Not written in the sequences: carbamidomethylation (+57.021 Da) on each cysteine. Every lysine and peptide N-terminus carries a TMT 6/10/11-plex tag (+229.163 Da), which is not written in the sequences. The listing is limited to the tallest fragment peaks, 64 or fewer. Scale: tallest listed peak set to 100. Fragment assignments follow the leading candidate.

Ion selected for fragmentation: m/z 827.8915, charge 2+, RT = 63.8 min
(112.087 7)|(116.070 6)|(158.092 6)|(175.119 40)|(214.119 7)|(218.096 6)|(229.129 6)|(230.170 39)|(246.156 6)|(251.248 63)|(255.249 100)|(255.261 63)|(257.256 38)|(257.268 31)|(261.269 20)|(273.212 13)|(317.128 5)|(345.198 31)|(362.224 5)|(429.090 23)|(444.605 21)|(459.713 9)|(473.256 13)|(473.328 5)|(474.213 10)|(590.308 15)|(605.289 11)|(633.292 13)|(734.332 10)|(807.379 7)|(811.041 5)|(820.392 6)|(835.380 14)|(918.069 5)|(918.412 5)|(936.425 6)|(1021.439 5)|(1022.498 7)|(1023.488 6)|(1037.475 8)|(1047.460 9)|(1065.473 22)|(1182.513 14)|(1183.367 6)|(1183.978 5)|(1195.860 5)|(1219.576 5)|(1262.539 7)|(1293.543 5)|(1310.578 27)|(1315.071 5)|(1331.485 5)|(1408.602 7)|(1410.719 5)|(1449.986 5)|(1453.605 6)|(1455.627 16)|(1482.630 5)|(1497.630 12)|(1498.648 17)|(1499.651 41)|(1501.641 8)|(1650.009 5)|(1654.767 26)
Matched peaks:
- 112.087: imm R-NH3
- 158.092: y1-NH3
- 175.119: y1
- 229.129: y2-NH3
- 230.170: whole tag
- 246.156: y2
- 317.128: NMA internal
- 345.198: b1
- 473.256: b2
- 474.213: y4-NH3
- 590.308: y5
- 605.289: a3
- 633.292: b3
- 734.332: b4
- 820.392: y7
- 835.380: b5
- 918.412: b6-H2O
- 936.425: b6
- 1022.498: y9
- 1037.475: a7
- 1047.460: b7-H2O
- 1065.473: b7
- 1182.513: y10
- 1293.543: y11-NH3
- 1310.578: y11
- 1654.767: p
Candidate: DQCTTTEVNMAR
Estimated confidence: high, 99%
PTMs: only the fixed ones
Elemental formula: C62[13C]4H112N19[15N]O25S2
Theoretical neutral mass: 1653.7653 Da
Mass error: +1.9 ppm
Share of listed intensity explained: 37%
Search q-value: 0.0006
Order taken from the database: V8-M10

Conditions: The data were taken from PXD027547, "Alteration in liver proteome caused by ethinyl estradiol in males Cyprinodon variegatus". This sample is of Cyprinodon variegatus origin. Sample conditions: run type: fraction series; material: liver; sex: male; TMT mix: 5 ethinyl estradiol 100 ng/L pools and 5 solvent control (DMSO) pools; time: 7 days exposure. Digestion protease: trypsin. Instrument: LTQ Orbitrap Elite.